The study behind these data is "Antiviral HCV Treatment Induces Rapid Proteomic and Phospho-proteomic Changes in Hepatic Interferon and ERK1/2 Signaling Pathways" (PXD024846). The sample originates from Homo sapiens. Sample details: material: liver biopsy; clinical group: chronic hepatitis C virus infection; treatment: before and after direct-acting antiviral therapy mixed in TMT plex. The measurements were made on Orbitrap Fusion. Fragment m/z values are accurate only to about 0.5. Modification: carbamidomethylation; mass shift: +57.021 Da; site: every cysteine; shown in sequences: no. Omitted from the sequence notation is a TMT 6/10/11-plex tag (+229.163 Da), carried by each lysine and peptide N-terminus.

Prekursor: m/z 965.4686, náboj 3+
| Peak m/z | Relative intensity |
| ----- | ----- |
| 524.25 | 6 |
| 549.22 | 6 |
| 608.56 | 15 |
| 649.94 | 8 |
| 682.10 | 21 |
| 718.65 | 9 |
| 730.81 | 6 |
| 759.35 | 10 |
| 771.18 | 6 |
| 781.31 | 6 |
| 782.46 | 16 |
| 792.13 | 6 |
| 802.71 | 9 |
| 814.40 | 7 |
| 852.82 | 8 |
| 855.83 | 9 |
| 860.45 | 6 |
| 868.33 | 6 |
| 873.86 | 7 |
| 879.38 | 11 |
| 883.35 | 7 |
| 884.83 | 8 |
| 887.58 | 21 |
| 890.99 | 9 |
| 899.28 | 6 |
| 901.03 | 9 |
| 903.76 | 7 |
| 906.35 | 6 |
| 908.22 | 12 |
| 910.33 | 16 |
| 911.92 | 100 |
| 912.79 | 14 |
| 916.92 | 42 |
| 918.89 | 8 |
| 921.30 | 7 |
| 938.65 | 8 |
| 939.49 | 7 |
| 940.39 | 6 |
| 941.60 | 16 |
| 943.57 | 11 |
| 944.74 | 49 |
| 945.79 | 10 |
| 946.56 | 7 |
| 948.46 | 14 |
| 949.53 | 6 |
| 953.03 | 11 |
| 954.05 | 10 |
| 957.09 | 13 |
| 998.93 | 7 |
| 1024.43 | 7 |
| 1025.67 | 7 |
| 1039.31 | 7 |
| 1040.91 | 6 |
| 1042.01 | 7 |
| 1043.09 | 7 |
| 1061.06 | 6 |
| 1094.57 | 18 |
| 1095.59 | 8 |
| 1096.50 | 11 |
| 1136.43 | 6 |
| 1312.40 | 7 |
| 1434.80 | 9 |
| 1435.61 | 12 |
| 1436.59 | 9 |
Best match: RQES[+79.9663]SSSLEM[+15.9949]PSGVALEEGAHVLR
P(correct): 0.70
Could also be: RQESS[+79.9663]SSLEM[+15.9949]PSGVALEEGAHVLR (0.05); RQESSSS[+79.9663]LEM[+15.9949]PSGVALEEGAHVLR (0.05)
The site of the modification is ambiguous.
Source protein: Trafficking protein particle complex subunit 10 (TRAPPC10, P48553); Position in protein: 705-728; Protein's organism: Homo sapiens; Precursor neutral mass: 2893.384 Da
What each peak is (first sequence): y4 at 524.25, b9-H3PO4++ at 608.56, b10-H3PO4++ at 682.10, y7 at 781.31, y15-H2O++ or a4 at 782.46, b13-H3PO4++ at 802.71, y16++ at 855.83, b5-H2O at 879.38, b15-H3PO4++ at 887.58, b14++ at 901.03, y8 at 910.33, y10 at 1094.57, y10 iso1 at 1095.59, y14 at 1434.80